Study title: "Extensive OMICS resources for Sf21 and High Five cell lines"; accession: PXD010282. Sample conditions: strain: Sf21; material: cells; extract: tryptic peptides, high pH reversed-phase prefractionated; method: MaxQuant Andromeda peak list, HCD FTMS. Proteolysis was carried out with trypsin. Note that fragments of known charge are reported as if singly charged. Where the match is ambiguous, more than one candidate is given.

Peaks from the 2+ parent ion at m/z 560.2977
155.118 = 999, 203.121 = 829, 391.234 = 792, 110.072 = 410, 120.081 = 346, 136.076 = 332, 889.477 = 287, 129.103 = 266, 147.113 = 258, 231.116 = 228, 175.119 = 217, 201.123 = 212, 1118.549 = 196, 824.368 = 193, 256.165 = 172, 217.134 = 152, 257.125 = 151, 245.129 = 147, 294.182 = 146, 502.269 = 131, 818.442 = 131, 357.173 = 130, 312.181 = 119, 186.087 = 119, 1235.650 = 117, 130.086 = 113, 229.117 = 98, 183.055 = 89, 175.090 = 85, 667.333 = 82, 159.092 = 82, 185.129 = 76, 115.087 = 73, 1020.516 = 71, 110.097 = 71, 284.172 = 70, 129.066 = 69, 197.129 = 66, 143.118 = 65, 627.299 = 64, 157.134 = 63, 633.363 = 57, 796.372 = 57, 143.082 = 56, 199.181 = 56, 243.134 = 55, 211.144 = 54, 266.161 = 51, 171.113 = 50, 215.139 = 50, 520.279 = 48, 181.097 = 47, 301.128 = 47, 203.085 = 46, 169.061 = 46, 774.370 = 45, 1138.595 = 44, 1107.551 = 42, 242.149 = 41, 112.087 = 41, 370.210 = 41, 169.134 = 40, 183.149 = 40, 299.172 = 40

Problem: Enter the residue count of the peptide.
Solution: Residues: 10.

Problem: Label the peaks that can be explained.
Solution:
* 203.121 = a2
* 391.234 = y3
* 120.081 = Imm-F
* 889.477 = y8
* 129.103 = y1-H2O
* 147.113 = y1
* 231.116 = b2
* 257.125 = int(AGQ)
* 294.182 = y2
* 502.269 = y4-H2O
* 818.442 = y7
* 130.086 = y1-NH3
* 1020.516 = y9
* 633.363 = y5
* 520.279 = y4
* 370.210 = int(AGQL)
* 299.172 = int(GQL)

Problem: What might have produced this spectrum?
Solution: VMAGQLEPFK [high]

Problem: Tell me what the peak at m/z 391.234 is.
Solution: Identity of m/z 391.234: y3 - the last 3 residues (PFK), charge 1+.

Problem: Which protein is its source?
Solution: Glutaminyl-peptide cyclotransferase (LOC118264153, A0A9R0CXC6, Spodoptera frugiperda), residues 158 to 167.

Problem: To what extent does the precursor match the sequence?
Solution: We calculate m/z 560.2970, so the error is +1.3 ppm.

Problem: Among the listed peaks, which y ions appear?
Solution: y1, y2, y3, y4, y5, y7, y8 and y9.